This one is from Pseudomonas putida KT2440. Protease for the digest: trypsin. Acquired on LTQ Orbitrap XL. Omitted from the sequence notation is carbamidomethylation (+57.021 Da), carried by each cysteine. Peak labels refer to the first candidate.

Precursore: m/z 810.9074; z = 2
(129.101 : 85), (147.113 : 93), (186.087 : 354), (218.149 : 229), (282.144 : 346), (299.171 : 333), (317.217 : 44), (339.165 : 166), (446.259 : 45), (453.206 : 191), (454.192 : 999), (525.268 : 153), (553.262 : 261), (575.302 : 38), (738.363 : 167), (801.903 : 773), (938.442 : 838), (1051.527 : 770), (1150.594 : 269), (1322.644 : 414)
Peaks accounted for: 147.113 [y1], 218.149 [y2], 317.217 [y3], 446.259 [y4], 575.302 [y5], 738.363 [y6], 938.442 [y8], 1051.527 [y9], 1150.594 [y10], 1322.644 [y12], 186.087 [b2], 299.171 [b3], 129.101 [y1-H2O], 282.144 [b3-NH3], 339.165 [b4-NH3], 453.206 [b5-H2O], 454.192 [b5-NH3], 553.262 [b6-NH3], 801.903 [prec-H2O++]
Peptide: QGLGDVIEAYEEVAK
How sure: very strong
Modifications: none
Formula: C71H113N17O26
Theoretical neutral mass: 1619.8043 Da
Mass error: -2.5 ppm
Share of listed intensity explained: 98%
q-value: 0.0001
From protein: Phosphoribosylaminoimidazole-succinocarboxamide synthase (purC, Q88NG9)
Residues: 216-230
Species: Pseudomonas putida
Neutral mass: 1619.800 Da